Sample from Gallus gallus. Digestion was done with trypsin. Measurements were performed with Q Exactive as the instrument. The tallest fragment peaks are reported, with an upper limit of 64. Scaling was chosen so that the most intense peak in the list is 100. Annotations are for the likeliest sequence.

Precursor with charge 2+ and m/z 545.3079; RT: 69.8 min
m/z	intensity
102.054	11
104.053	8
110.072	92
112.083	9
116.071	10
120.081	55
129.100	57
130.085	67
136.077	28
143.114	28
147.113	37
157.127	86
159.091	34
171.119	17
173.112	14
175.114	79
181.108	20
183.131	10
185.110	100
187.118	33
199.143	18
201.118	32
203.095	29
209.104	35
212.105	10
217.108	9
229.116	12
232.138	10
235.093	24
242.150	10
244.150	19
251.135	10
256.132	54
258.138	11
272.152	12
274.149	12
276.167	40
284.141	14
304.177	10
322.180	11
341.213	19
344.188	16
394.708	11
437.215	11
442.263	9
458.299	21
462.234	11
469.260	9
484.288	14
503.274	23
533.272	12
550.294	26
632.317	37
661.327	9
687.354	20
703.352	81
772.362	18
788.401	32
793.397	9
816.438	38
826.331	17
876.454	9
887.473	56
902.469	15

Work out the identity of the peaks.
y1	147.113
y4	458.299
b2	209.104
b4	469.260
b5	632.317
y1-NH3	130.085
b3-H2O	304.177
a2	181.108
imm(H)	110.072
imm(F)	120.081
imm(Y)	136.077

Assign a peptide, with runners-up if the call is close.
HAIFYPTLK
ID confidence: secure, 99%

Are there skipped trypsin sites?
No missed sites.

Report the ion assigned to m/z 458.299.
m/z 458.299 is identified as y4, representing the last 4 residues (PTLK), charge 1+.